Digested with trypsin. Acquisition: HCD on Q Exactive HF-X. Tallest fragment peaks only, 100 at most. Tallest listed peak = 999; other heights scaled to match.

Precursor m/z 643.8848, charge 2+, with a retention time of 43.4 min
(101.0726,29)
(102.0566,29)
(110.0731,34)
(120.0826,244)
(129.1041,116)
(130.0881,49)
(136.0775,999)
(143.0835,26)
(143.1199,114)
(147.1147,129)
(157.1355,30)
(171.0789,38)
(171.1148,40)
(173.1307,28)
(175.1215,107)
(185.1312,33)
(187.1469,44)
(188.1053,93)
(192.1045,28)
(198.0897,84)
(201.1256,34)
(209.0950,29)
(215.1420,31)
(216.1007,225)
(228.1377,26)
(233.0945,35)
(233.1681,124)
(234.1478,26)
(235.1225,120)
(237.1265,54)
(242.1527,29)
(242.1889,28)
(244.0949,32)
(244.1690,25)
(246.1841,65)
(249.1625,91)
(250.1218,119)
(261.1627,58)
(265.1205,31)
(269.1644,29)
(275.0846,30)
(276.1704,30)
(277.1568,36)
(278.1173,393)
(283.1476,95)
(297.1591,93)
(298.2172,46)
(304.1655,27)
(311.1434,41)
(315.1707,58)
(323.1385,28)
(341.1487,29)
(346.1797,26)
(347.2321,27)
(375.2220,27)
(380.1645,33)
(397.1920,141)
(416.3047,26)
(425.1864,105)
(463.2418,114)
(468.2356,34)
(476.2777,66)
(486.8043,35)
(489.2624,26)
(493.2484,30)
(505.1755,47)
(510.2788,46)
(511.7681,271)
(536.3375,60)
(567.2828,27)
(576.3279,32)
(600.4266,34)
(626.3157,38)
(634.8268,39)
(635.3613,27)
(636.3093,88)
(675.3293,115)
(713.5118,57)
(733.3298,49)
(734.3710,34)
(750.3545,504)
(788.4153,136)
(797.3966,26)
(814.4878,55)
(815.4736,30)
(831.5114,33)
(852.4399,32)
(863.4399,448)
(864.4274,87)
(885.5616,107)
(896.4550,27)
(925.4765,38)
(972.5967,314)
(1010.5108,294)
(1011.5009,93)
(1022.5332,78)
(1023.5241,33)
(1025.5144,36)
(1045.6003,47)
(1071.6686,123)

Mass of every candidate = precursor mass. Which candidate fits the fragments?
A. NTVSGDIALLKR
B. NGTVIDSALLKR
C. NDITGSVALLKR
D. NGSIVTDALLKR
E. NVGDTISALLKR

A fits best. Matched b and y ion counts: 11 for A, 3 for B, 3 for C, 3 for D and 3 for E.

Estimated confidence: 0.99
Peak labels: 972.5967 is y9, 216.1007 is b2, 1071.6686 is y10, 175.1215 is y1, 885.5616 is y8, 188.1053 is a2, 297.1591 is b3-H2O, 198.0897 is b2-H2O, 536.3375 is y10^2, 315.1707 is b3, 713.5118 is y6, 486.8043 is y9^2, 600.4266 is y5, 416.3047 is y3